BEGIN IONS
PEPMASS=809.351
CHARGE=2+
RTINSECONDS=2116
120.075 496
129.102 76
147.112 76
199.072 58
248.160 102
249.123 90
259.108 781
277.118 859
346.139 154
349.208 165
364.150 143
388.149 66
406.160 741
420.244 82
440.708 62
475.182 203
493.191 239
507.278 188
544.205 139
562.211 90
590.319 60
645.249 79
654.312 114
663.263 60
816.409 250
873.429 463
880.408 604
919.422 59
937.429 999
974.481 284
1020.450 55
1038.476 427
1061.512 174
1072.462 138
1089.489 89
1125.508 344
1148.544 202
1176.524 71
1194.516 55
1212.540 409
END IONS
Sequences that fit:
1) (+42.01)-SFESSTGPEM(+15.99)SATTK: 99%
Modified residues: acetylation on the N-terminus and oxidation on M10; Monoisotopic mass: 1616.6876 Da; Backbone bonds with an ion: 12 of 14; Protein's organism: Sordaria macrospora; Neutral mass: 1616.687 Da
Assigned peaks:
147.112 y1+
248.160 y2+
349.208 y3+
420.244 y4+
507.278 y5+
654.312 y6+
880.408 y8+
440.708 y8++
937.429 y9+
1038.476 y10+
1125.508 y11+
1212.540 y12+
277.118 b2+
406.160 b3+
493.191 b4+
129.102 y1-H2O+
816.409 y8-CH4SO+
873.429 y9-CH4SO+
919.422 y9-H2O+
974.481 y10-CH4SO+
1061.512 y11-CH4SO+
1148.544 y12-CH4SO+
259.108 b2-H2O+
388.149 b3-H2O+
475.182 b4-H2O+
562.211 b5-H2O+
663.263 b6-H2O+
249.123 a2+
346.139 internal FES-H2O
364.150 internal FES

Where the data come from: Derived from Sordaria macrospora. Recorded for this sample: strain: R19027 (wild type); genotype: wild type; genome: PRJNA391581; material: mycelium; time: 7 days; medium: BMM liquid medium; method: trypsin digestion, pH 8. Proteolysis: trypsin.